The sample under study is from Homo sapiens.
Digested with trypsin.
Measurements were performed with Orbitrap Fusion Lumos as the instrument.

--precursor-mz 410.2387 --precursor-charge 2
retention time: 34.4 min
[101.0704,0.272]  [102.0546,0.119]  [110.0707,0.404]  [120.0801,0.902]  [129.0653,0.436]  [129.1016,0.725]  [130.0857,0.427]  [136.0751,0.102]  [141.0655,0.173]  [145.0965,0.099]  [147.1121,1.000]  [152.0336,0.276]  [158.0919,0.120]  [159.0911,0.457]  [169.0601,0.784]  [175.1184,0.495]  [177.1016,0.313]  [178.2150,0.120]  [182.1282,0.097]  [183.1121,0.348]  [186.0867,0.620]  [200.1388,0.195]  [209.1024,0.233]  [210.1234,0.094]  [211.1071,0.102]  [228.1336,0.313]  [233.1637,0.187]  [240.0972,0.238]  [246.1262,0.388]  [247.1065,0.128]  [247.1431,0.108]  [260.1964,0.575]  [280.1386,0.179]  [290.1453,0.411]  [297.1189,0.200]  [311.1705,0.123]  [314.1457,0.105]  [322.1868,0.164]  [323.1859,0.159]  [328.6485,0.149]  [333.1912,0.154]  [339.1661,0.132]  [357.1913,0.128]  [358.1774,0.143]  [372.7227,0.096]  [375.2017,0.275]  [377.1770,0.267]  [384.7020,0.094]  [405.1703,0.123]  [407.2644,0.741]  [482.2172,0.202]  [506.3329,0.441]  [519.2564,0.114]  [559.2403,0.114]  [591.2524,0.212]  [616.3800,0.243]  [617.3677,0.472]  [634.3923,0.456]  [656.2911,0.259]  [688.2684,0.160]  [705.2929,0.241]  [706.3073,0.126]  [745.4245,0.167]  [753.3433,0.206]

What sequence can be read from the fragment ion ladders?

The precursor is at m/z 410.2387, its charge is 2+, and its neutral mass is 818.463 Da.

y-ion series, C-terminus onward, starting at 19.018 (water plus a proton):
y1 147.1121: +128.0943 = K
y2 260.1964: +113.0843 = L/I
y3 407.2644: +147.0680 = F
y4 506.3329: +99.0685 = V
y5 634.3923: +128.0594 = Q
From the final y ion to the full peptide (MH+): 185.08 = tentatively A + N, or G + Q, order unknown

Start at 1.007 (a proton) and follow the b series from the N-terminus:
b2 186.0867: +185.0794 = tentatively A + N, or G + Q, order unknown
b3 314.1457: +128.0590 = Q

Putting the steps together: [gap 185.0794]QVFLK. This is not a full sequence. L stands for leucine or isoleucine, which have the same mass.

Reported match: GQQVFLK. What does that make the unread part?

- GQ: calculated 185.080, observed 185.0794
Its calculated mass is 818.465 Da, and the precursor gives 818.463.

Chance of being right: 0.99
Fragment matches: y1 = 147.1121, y2 = 260.1964, y3 = 407.2644, y4 = 506.3329, y5 = 634.3923, b2 = 186.0867, b3 = 314.1457, y1-H2O = 129.1016, y1-NH3 = 130.0857, y5-NH3 = 617.3677, y6-NH3 = 745.4245, b2-NH3 = 169.0601, b3-NH3 = 297.1189, a2 = 158.0919, internal QVF = 375.2017, imm Q = 101.0704, imm F = 120.0801